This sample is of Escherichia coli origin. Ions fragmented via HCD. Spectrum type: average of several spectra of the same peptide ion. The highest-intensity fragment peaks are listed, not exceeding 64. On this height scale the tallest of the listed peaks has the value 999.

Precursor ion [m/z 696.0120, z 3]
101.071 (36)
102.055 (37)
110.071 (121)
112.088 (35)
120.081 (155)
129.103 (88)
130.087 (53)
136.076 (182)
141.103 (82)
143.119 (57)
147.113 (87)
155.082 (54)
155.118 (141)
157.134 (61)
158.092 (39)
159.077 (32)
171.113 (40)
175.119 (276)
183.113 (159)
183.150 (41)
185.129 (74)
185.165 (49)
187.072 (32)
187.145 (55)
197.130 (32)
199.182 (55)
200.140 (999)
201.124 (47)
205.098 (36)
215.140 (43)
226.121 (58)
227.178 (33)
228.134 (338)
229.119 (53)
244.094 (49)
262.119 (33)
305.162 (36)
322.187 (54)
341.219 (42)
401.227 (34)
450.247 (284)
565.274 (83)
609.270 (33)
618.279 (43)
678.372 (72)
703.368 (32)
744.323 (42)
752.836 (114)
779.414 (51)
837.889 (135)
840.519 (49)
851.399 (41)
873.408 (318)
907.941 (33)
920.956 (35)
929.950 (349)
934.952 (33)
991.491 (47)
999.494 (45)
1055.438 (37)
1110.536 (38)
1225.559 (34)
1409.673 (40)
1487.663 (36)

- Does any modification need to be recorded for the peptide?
  Yes. The peptide carries the following: a sodium ion in place of a proton on E10.

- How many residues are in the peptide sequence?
  19 amino acid residues.

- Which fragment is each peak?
  200.14 -> a2, 929.95 -> y17 2+, 228.13 -> b2, 873.41 -> y16 2+, 450.25 -> y3, 175.12 -> y1, 136.08 -> imm Y, 120.08 -> imm F, 837.89 -> y15 2+, 752.84 -> y13 2+, 565.27 -> y4, 185.13 -> int IA, 157.13 -> int IA-CO, 226.12 -> int PGA, 143.12 -> int GL-CO, 199.18 -> int II-CO, 187.15 -> int TL-CO, 155.08 -> int PG, 322.19 -> y2, 229.12 -> int LD, 779.41 -> y6, 244.09 -> int DQ, 201.12 -> int LD-CO, 999.49 -> y8, 215.14 -> int TL, 341.22 -> b3, 744.32 -> y13-NH3 2+, 171.11 -> int GL, 158.09 -> y1-NH3, 102.06 -> imm E, 305.16 -> y2-NH3, 101.07 -> imm Q, 920.96 -> y17-H2O 2+, 112.09 -> imm R-NH3, 227.18 -> int II, 187.07 -> int EG, 159.08 -> int EG-CO, 197.13 -> int TL-H2O

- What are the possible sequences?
  NIIAGLPGAEEGYTLDQFR plus a sodium ion in place of a proton (+21.982 Da), site not determined
Posterior probability: 99%

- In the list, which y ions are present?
  y1, y2, y3, y4, y6, y8, y13, y15, y16 and y17.

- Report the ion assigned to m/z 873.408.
  m/z 873.408: y16 2+, the last 16 residues (AGLPGAEEGYTLDQFR), charge 2+.

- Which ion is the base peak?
  Identity of m/z 200.140: a2 - the first 2 residues (NI), charge 1+, minus CO.